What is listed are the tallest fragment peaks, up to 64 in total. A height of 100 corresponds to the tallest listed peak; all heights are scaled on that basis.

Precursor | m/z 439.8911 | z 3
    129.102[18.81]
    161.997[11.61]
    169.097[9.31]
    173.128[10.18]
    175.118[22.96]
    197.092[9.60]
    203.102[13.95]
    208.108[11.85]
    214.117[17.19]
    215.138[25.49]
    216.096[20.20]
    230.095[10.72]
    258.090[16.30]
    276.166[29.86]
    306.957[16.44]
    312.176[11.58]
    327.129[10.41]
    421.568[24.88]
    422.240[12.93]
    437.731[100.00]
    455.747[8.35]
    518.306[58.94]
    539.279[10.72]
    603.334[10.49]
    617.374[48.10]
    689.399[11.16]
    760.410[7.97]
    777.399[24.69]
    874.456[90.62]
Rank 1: VNTEPC(+57.02)VK(+114.04)TR [99%]
Modifications: carbamidomethylation on C6 and a diglycine remnant of ubiquitin on K8
Calculated mass: 1316.6507 Da
Precursor error: +0.6 ppm
Cleavages seen: 7 of 9
Neutral mass: 1316.651 Da
Ion assignments:
    129.102[18.81] n/a
    161.997[11.61] n/a
    169.097[9.31] n/a
    173.128[10.18] n/a
    175.118[22.96] y1
    197.092[9.60] b2-NH3
    203.102[13.95] n/a
    208.108[11.85] n/a
    214.117[17.19] b2
    215.138[25.49] n/a
    216.096[20.20] NT internal
    230.095[10.72] PC(+57.02)-CO internal
    258.090[16.30] PC(+57.02) internal
    276.166[29.86] y2
    306.957[16.44] n/a
    312.176[11.58] n/a
    327.129[10.41] n/a
    421.568[24.88] n/a
    422.240[12.93] n/a
    437.731[100.00] y6²⁺
    455.747[8.35] n/a
    518.306[58.94] y3
    539.279[10.72] n/a
    603.334[10.49] n/a
    617.374[48.10] y4
    689.399[11.16] n/a
    760.410[7.97] n/a
    777.399[24.69] y5
    874.456[90.62] y6

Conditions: Organism of origin: Mus musculus. Sample details: material: tibialis anterior muscle (pooled); extract: diGly (K-ε-GG) ubiquitin remnant peptide enrichment. Digestion protease: trypsin. Run on Orbitrap Fusion Lumos, fragmented with HCD.